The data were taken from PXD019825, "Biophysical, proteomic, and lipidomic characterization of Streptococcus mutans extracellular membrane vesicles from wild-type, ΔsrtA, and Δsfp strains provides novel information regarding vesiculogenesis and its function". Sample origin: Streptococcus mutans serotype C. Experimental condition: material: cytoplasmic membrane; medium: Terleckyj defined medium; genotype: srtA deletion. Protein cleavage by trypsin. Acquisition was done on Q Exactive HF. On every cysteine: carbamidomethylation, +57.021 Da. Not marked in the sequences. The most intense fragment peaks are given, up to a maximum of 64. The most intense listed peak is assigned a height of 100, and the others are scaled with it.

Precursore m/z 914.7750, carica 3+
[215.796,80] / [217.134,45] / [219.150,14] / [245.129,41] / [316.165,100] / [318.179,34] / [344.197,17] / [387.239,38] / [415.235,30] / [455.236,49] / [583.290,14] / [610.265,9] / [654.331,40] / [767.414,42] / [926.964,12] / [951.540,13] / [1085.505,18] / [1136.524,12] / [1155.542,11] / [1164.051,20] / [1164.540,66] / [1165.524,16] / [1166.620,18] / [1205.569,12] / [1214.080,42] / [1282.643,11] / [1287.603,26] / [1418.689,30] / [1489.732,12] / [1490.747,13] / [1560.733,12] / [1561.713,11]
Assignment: APFVGTGMEYQ(deam)AAHDSGAAIIAQHNGK
Probability: 80%
Not ruled out: none
Interpreted peaks: 318.179 [y3]; 455.236 [y4]; 583.290 [y5]; 654.331 [y6]; 767.414 [y7]; 951.540 [y9]; 1166.620 [y12]; 1418.689 [y14]; 1489.732 [y15]; 926.964 [y18 2+]; 1085.505 [y21 2+]; 1164.540 [y23 2+]; 1214.080 [y24 2+]; 1287.603 [y25 2+]; 316.165 [b3]; 415.235 [b4]; 1155.542 [y23-H2O 2+]; 1205.569 [y24-NH3 2+]; 387.239 [a4]; 217.134 [int(PF-CO)]; 245.129 [int(PF)]; 344.197 [int(PFV)]; 1490.747 [y15 M+1]